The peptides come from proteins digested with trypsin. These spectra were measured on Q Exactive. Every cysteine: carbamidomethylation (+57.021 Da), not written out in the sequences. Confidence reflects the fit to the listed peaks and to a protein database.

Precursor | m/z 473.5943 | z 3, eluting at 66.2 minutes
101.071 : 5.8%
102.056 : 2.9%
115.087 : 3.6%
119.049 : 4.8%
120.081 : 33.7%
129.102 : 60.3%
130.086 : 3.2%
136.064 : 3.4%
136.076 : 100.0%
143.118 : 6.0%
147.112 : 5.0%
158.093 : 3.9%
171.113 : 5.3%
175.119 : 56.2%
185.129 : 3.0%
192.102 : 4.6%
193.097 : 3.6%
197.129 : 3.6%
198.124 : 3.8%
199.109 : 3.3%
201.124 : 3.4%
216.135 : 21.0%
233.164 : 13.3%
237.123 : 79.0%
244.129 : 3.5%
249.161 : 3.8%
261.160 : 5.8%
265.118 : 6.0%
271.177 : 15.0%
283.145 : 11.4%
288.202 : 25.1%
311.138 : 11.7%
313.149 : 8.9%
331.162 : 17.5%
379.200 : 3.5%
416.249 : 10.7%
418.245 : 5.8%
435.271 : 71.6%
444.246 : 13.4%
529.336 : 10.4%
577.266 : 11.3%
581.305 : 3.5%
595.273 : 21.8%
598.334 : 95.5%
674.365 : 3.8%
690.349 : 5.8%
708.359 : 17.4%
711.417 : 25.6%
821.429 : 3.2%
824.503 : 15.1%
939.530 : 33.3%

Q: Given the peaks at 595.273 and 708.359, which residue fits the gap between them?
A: It works out to 113.086, which fits leucine or isoleucine (L/I) (residue mass 113.084).

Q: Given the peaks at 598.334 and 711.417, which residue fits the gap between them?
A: Spacing 113.083 -> leucine or isoleucine (L/I), residue mass 113.084.

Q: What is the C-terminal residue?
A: R = arginine.

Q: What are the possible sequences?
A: TYSKDILYFIR, probability 99%

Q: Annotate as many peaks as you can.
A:
m/z 175.12: y1+
m/z 288.20: y2+
m/z 435.27: y3+
m/z 598.33: y4+
m/z 711.42: y5+
m/z 824.50: y6+
m/z 939.53: y7+
m/z 265.12: b2+
m/z 595.27: b5+
m/z 708.36: b6+
m/z 158.09: y1-NH3+
m/z 271.18: y2-NH3+
m/z 418.25: y3-NH3+
m/z 581.31: y4-NH3+
m/z 577.27: b5-H2O+
m/z 690.35: b6-H2O+
m/z 237.12: a2+
m/z 198.12: int SK-H2O
m/z 216.14: int SK
m/z 233.16: int FI-CO
m/z 244.13: int KD
m/z 261.16: int FI
m/z 283.15: int YF-CO
m/z 311.14: int YF
m/z 313.15: int SKD-H2O
m/z 331.16: int SKD
m/z 379.20: int YSK
m/z 444.25: int SKDI
m/z 120.08: immonium F
m/z 136.08: immonium Y

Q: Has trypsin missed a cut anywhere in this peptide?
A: Cleavage did not occur after K4; the total is 1.